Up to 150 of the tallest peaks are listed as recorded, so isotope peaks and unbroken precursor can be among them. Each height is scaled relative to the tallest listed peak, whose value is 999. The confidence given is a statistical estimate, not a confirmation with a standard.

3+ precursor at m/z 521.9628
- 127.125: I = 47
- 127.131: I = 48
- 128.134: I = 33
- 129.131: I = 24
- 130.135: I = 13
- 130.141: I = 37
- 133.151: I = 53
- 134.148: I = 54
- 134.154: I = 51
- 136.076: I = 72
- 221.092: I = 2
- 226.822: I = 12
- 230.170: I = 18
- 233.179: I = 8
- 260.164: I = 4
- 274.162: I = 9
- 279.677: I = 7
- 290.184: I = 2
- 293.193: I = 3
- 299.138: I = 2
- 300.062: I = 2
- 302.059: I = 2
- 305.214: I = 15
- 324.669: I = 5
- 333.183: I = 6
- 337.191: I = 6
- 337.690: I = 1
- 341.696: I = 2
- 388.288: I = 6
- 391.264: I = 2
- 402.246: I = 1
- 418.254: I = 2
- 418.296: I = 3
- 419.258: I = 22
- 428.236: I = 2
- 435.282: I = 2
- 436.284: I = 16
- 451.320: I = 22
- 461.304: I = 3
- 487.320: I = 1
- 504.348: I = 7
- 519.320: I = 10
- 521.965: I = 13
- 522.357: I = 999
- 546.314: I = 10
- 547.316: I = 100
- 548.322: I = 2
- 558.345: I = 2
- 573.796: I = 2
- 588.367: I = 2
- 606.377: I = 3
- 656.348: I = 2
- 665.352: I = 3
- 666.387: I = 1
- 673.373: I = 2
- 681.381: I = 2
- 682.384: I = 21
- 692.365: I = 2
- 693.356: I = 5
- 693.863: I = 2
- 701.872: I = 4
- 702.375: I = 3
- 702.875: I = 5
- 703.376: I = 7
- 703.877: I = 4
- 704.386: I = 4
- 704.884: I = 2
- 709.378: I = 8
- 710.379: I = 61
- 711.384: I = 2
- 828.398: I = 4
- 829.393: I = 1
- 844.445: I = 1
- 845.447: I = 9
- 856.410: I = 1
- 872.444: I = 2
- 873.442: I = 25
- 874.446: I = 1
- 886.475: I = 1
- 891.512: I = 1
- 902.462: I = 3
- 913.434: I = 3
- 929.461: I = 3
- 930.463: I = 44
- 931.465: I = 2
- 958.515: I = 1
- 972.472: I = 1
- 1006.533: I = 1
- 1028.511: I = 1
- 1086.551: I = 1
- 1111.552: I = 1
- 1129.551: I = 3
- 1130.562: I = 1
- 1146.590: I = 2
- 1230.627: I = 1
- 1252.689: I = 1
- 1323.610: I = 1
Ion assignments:
- 127.125: tag reporter
- 127.131: tag reporter
- 128.134: tag reporter
- 129.131: tag reporter
- 130.135: tag reporter
- 130.141: tag reporter
- 133.151: tag reporter
- 134.148: tag reporter
- 134.154: tag reporter
- 279.677: y4^2
- 305.214: cleaved tag
- 337.191: y5^2
- 337.690: y5^2 M+1
- 418.296: b1
- 428.236: y3-NH3
- 521.965: prec^3
- 558.345: y4
- 573.796: y10^2
- 588.367: b3-H2O
- 606.377: b3
- 656.348: y5-NH3
- 673.373: y5
- 828.398: y7-NH3
- 891.512: b6
- 1006.533: b7
- 1028.511: y9-NH3
- 1129.551: y10-NH3
- 1130.562: y10-NH3 M+1
- 1146.590: y10
Hits:
1. [+304.2071]-ITSLGDDLNRR	90%
Modifications: a TMTpro tag on the N-terminus
Calculated mass: 1562.8701 Da
Mass error: -2.3 ppm
Matched intensity: 21%
Cleavages seen: 4 of 10
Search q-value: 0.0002
Protein match: Uncharacterized protein (Bd0082, Q6MRJ7)
Residues: 136-146
Measured neutral mass: 1562.867 Da
Order taken from the database: T2-S3, L4-D6, L8-R11

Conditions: The biological material was derived from Bdellovibrio bacteriovorus HD100. Experimental condition: strain: HD100 and K-12 MG1655; material: cell pellet; genotype: wild type; medium: Ca/HEPES buffer. The peptides come from proteins digested with trypsin. Recorded on Orbitrap Fusion Lumos.